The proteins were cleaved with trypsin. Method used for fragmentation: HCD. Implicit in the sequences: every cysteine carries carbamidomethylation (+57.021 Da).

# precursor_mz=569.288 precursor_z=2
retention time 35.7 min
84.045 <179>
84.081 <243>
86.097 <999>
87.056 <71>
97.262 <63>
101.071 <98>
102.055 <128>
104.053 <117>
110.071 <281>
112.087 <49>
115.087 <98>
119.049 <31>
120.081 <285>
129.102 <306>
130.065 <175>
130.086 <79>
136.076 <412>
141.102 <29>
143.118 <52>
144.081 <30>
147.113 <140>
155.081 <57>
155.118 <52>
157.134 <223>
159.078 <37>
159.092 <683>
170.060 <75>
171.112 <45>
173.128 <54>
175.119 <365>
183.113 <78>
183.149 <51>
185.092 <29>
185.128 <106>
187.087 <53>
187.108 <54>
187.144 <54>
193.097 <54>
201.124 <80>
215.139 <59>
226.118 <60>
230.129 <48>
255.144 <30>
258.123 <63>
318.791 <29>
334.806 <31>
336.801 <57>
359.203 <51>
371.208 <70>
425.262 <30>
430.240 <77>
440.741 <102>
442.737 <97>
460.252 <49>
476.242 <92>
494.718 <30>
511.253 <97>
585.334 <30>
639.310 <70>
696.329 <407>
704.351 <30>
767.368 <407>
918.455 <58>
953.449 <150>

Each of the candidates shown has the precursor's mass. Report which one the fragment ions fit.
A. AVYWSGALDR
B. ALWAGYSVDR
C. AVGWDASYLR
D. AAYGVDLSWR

B, peptide ALWAGYSVDR. A count of matched b and y ions gives 2 for A, 8 for B, 2 for C and 1 for D.

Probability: 99%
Assignments: 86.097 [L/I immonium], 112.087 [R-NH3 immonium], 136.076 [Y immonium], 157.134 [a2], 159.092 [W immonium], 175.119 [y1], 185.128 [b2], 187.108 [int(SV)], 230.129 [int(WA-CO)], 258.123 [int(WA)], 371.208 [b3], 476.242 [y4], 639.310 [y5], 696.329 [y6], 767.368 [y7], 953.449 [y8]